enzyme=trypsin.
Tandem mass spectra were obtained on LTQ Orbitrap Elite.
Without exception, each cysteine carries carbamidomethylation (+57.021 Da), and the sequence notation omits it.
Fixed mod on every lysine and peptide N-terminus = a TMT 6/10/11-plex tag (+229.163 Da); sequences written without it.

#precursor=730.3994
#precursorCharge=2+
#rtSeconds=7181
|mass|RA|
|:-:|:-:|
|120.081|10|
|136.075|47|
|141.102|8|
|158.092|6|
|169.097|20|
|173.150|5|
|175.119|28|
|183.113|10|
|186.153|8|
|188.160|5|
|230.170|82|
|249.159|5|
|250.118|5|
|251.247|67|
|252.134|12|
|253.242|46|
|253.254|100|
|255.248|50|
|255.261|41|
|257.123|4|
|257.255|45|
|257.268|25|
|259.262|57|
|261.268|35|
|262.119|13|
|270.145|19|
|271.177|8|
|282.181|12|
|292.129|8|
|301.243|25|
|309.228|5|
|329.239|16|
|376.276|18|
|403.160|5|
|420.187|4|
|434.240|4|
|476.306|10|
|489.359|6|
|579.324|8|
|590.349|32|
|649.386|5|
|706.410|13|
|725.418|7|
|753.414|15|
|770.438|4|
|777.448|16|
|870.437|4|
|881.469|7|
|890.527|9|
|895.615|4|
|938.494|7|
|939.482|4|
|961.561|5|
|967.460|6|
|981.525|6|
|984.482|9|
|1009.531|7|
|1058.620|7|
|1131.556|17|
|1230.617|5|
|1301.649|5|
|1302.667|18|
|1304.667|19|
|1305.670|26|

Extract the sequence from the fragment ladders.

Precursor m/z 730.3994 at 2+ works out to 1458.784 Da neutral mass.

The y-ion series, read from the C-terminus, with a start of 19.018 (water plus a proton):
y1 175.119: +156.101 = R
y(n) 579.324: +404.205 = an open gap
y(n) 984.482: +405.158 = an open gap
y(n) 1131.556: +147.074 = F
From the last y ion to the whole peptide (MH+): 328.24 = V with the terminal +229.16

b ladder as read from the N-terminus, with a proton (1.007) as the base:
b1 329.239: +328.232 = V with the terminal +229.16
b2 476.306: +147.067 = F
b3 590.349: +114.043 = N
b4 753.414: +163.065 = Y
b5 881.469: +128.055 = Q
b6 938.494: +57.025 = G
b7 1009.531: +71.037 = A
Final b -> MH+ less water: 432.25 = an open gap

b 1009.531 plus y 175.119 differs from the neutral mass plus two protons by 276.15 = tentatively L/I + Y, order unknown

Reading, N- to C-terminus: VFNYQGA(276.15 Da)R (unresolved stretches are given as masses).

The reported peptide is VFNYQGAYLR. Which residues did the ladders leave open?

276.15 = YL (calculated 276.147)
The whole peptide comes to 1458.782 Da, against 1458.784 measured.

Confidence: confident, 99%
What each peak is: 175.119: y1; 579.324: y5; 984.482: y8; 1131.556: y9; 329.239: b1; 476.306: b2; 590.349: b3; 753.414: b4; 881.469: b5; 938.494: b6; 1009.531: b7; 158.092: y1-NH3; 271.177: y2-NH3; 434.240: y3-NH3; 967.460: y8-NH3; 301.243: a1; 725.418: a4; 257.123: int QGA; 292.129: int GAY; 420.187: int YQGA; 120.081: imm F; 136.075: imm Y; 230.170: intact tag